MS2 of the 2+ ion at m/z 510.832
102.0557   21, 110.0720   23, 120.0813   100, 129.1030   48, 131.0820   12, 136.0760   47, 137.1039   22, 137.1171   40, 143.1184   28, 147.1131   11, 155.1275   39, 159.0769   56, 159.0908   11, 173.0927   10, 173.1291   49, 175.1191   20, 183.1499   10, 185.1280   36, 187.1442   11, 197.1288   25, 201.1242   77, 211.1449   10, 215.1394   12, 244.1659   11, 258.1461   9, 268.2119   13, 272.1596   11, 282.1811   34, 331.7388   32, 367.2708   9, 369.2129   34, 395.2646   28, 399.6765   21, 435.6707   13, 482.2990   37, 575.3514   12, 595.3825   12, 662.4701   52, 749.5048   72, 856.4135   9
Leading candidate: TGISPLALIK(+8) 99%
Molecular formula: C41[13C]6H85N9[15N]2O13
Calculated monoisotopic mass: 1019.6470 Da
Explained intensity: 39%
Backbone bonds with an ion: 5 of 9
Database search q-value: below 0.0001
From protein: Apolipoprotein B-100 (APOB, P04114)
Precursor neutral mass: 1019.649 Da
Order not shown by the fragments: T1-G2, P5-L8
Annotated peaks: 131.08: a2 | 137.12: y1-H2O | 155.13: y1 | 159.08: b2 | 244.17: a3 | 258.15: int GIS | 268.21: y2 | 272.16: b3 | 282.18: int PLA | 331.74: y6++ | 369.21: int SPLA | 395.26: int PLAL | 662.47: y6 | 749.50: y7

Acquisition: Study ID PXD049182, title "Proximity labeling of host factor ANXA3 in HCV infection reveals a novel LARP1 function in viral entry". Sample conditions: organism: Homo sapiens; hepatitis C virus; strain: Huh7.5; material: cell lysate streptavidin pull-down; extract: biotinylated proteins, streptavidin enrichment, in-gel trypsin digest. Peptides were generated by digestion with trypsin. How were the spectra acquired? On Q Exactive, using HCD.